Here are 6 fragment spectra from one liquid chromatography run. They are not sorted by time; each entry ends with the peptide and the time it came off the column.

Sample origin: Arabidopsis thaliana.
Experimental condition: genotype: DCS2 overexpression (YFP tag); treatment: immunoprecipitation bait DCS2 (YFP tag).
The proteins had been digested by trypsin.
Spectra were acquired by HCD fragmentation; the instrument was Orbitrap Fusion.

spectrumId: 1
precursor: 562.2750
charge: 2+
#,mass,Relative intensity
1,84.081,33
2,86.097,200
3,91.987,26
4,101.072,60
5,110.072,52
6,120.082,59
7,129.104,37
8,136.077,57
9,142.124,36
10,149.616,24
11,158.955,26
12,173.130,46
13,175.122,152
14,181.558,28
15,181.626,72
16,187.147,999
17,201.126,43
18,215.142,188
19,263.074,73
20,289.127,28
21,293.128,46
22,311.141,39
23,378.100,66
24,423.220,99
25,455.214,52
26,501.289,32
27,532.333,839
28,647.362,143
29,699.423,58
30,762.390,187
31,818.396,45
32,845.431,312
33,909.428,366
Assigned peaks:
y(1) +R	175.122
y(4) +PFI	532.333
y(5) +D	647.362
y(6) +D	762.390
y(7) +M(ox)	909.428
y(7)(2+)	455.214
b(2) +TI	215.142
y(7)-CH4SO	845.431
y(7)-CH4SO(2+)	423.220
a(2)	187.147
internal M(ox)D	263.074
internal M(ox)DD	378.100
imm L/I	86.097
imm F	120.082
Shortlist:
1. TIM(ox)DDPFIR | 99%
RT: 59.6 min

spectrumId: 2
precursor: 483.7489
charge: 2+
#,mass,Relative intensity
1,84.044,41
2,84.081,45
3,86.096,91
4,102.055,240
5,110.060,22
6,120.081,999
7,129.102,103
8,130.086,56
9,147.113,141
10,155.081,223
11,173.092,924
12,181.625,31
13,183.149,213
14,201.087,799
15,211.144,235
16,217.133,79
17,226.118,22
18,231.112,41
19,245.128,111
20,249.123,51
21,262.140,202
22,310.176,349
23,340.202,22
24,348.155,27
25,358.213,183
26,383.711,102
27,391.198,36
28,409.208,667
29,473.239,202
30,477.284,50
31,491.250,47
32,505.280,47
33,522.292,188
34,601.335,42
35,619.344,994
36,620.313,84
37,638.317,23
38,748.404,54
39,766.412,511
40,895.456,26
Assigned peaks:
y(1) +K	147.113
y(2) +D	262.140
y(3) +F	409.208
y(4) +I	522.292
y(5) +P	619.344
y(5)(2+)	310.176
y(6) +F	766.412
y(6)(2+)	383.711
y(7) +E	895.456
b(2) +AE	201.087
b(3) +F	348.155
y(1)-H2O	129.102
y(1)-NH3	130.086
y(3)-H2O	391.198
y(5)-H2O	601.335
y(6)-H2O	748.404
a(2)	173.092
internal PI-CO	183.149
internal PI	211.144
internal FP-CO	217.133
internal FP	245.128
internal FPI	358.213
internal PIFD	473.239
internal FPIF	505.280
imm E-H2O	84.044
imm K-NH3	84.081
imm L/I	86.096
imm E	102.055
imm F	120.081
Shortlist:
1. AEFPIFDK | 99%
RT: 74.9 min

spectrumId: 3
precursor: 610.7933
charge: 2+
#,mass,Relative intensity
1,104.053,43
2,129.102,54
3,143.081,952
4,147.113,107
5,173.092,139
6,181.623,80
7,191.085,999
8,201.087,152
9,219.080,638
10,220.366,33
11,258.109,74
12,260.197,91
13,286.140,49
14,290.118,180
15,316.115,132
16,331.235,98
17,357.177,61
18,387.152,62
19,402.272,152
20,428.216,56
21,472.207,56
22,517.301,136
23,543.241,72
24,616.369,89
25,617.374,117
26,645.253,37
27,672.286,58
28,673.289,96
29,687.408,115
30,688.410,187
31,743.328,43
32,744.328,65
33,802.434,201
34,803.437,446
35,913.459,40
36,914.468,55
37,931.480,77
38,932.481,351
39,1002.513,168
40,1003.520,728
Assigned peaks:
y(1) +K	147.113
y(2) +I	260.197
y(3) +A	331.235
y(4) +A	402.272
y(5) +D	517.301
y(6) +V	616.369
y(7) +A	687.408
y(8) +D	802.434
y(9) +E	931.480
y(10) +A	1002.513
b(2) +SM	219.080
b(3) +A	290.118
y(1)-H2O	129.102
y(9)-H2O	913.459
a(2)	191.085
internal AA	143.081
internal AE-CO	173.092
internal AE	201.087
internal DAA	258.109
internal DAV	286.140
internal AED	316.115
internal AVDA	357.177
internal AEDA	387.152
imm M	104.053
Shortlist:
1. SMAEDAVDAAIK | 99%
RT: 62.1 min

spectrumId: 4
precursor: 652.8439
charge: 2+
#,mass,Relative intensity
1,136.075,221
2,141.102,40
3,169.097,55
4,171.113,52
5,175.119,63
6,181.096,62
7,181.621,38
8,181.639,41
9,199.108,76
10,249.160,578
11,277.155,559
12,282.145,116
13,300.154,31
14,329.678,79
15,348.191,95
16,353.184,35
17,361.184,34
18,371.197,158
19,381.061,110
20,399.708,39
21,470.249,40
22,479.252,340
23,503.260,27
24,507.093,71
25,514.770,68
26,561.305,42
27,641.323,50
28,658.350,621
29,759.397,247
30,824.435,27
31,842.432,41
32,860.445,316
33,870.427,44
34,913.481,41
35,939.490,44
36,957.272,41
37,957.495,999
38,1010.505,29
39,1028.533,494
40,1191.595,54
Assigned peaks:
y(1) +R	175.119
y(3) +GE	361.184
y(6) +PSI	658.350
y(6)(2+)	329.678
y(7) +T	759.397
y(8) +T	860.445
y(9) +P	957.495
y(9)(2+)	479.252
y(10) +A	1028.533
y(10)(2+)	514.770
y(11) +Y	1191.595
b(2) +IY	277.155
b(3) +A	348.191
y(6)-NH3	641.323
y(7)-H2O(2+)	371.197
y(8)-H2O	842.432
y(9)-H2O	939.490
y(9)-H2O(2+)	470.249
a(2)	249.160
internal AP-CO	141.102
internal AP	169.097
internal IG	171.113
internal PT-H2O	181.096
internal PT	199.108
internal PTT-H2O	282.145
internal PTT	300.154
imm Y	136.075
Shortlist:
1. IYAPTTPSIGER | 99%
RT: 56.1 min

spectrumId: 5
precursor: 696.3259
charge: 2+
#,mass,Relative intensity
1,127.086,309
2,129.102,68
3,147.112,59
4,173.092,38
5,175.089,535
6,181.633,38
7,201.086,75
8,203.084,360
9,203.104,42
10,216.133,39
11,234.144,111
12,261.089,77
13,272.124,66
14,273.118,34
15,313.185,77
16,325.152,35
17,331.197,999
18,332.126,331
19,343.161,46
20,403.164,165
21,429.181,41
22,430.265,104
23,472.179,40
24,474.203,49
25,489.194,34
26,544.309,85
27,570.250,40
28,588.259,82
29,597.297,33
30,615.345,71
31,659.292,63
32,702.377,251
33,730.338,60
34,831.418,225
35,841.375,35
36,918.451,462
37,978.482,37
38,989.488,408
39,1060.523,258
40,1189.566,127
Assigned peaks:
y(1) +K	147.112
y(2) +S	234.144
y(3) +P	331.197
y(4) +V	430.265
y(5) +N	544.309
y(6) +A	615.345
y(7) +S	702.377
y(8) +E	831.418
y(9) +S	918.451
y(10) +A	989.488
y(11) +A	1060.523
y(12) +E	1189.566
b(2) +AM	203.084
b(3) +E	332.126
b(4) +A	403.164
b(5) +A	474.203
y(1)-H2O	129.102
y(2)-H2O	216.133
y(3)-H2O	313.185
a(2)	175.089
internal EA-CO	173.092
internal EA	201.086
internal ME	261.089
internal EAA	272.124
internal SAN	273.118
Shortlist:
1. AMEAASESANVPSK | 99%
RT: 29.0 min

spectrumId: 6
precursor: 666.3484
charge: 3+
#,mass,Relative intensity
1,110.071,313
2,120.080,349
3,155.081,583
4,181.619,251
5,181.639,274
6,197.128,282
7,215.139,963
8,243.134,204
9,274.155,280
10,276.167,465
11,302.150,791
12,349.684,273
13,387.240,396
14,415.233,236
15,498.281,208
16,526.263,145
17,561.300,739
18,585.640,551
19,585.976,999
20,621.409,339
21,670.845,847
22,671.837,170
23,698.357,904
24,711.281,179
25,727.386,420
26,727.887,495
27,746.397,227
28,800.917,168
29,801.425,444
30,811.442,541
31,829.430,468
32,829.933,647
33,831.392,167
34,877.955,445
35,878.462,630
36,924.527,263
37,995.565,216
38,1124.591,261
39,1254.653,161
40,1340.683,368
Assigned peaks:
y(2) +TR	276.167
y(5) +GVE	561.300
y(6) +H	698.357
y(6)(2+)	349.684
y(7) +L	811.442
y(8) +L	924.527
y(9) +A	995.565
y(9)(2+)	498.281
y(12) +SEE	1340.683
y(12)(2+)	670.845
y(13)(2+) +I	727.386
y(14)(2+) +F	800.917
y(15)(2+) +G	829.430
y(16)(2+) +P	877.955
y(16)(3+)	585.640
b(2) +EL	243.134
b(5)-H2O	526.263
a(2)	215.139
internal PG	155.081
internal PGF	302.150
internal LPGF	415.233
imm H	110.071
imm F	120.080
y(16)(3+) iso1	585.976
y(13)(2+) iso1	727.887
y(15)(2+) iso1	829.933
y(16)(2+) iso1	878.462
Shortlist:
1. ELPGFISEEALLHGVETR | 99%
RT: 102.9 min